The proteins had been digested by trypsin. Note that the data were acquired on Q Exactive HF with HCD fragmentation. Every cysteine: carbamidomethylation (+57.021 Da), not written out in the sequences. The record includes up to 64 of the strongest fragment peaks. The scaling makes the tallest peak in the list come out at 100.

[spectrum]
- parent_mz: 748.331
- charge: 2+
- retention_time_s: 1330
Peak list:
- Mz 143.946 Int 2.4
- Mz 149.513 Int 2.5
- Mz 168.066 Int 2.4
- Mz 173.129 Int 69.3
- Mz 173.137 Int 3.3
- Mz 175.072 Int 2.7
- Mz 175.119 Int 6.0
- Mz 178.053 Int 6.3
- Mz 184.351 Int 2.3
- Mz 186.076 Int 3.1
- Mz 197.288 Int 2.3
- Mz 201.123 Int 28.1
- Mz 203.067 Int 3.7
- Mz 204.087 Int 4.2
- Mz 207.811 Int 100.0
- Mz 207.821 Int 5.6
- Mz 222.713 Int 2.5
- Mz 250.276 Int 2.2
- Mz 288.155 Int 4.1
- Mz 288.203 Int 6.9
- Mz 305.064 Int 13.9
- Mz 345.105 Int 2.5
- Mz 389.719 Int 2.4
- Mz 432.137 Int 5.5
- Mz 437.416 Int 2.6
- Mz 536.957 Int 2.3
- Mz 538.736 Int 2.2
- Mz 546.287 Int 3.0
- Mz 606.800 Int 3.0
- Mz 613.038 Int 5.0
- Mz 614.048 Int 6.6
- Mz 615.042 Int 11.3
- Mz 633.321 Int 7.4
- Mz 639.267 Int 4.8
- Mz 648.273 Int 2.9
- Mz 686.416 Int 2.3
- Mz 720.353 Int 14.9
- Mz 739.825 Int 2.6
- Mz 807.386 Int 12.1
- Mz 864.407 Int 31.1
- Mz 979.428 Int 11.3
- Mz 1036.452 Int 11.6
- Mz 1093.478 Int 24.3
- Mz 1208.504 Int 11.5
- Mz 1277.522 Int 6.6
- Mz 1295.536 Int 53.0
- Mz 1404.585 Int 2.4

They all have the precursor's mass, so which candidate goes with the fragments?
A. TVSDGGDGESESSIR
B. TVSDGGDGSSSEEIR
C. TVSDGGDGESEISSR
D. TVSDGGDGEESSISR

B, peptide TVSDGGDGSSSEEIR. Matched b and y ions: 12 for A, 15 for B, 11 for C and 11 for D.

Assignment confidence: 99%
Fragment matches: 173.129 = a2+, 175.072 = int SS, 175.119 = y1+, 201.123 = b2+, 203.067 = int SD, 288.155 = b3+, 288.203 = y2+, 345.105 = int DGGD, 546.287 = y4+, 633.321 = y5+, 639.267 = y13-H2O++, 648.273 = y13++, 720.353 = y6+, 807.386 = y7+, 864.407 = y8+, 979.428 = y9+, 1036.452 = y10+, 1093.478 = y11+, 1208.504 = y12+, 1277.522 = y13-H2O+, 1295.536 = y13+